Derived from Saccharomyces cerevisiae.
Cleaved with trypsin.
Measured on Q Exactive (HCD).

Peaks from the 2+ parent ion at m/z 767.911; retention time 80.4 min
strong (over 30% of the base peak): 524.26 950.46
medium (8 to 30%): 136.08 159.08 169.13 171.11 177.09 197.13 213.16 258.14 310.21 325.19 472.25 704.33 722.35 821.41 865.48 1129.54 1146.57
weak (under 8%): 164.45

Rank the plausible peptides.
NPLFSYVEPVLVAS (0.99)

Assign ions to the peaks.
950.46 (b8), 1146.57 (b10), 136.08 (imm Y), 169.13 (internal PV-28), 325.19 (b3), 171.11 (internal VA), 472.25 (b4), 177.09 (y2), 722.35 (b6), 197.13 (internal PV), 159.08 (y2-18), 213.16 (internal VL), 258.14 (y3-18), 310.21 (internal PVL)

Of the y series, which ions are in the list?
y2.

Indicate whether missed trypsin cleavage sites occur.
No missed cleavages.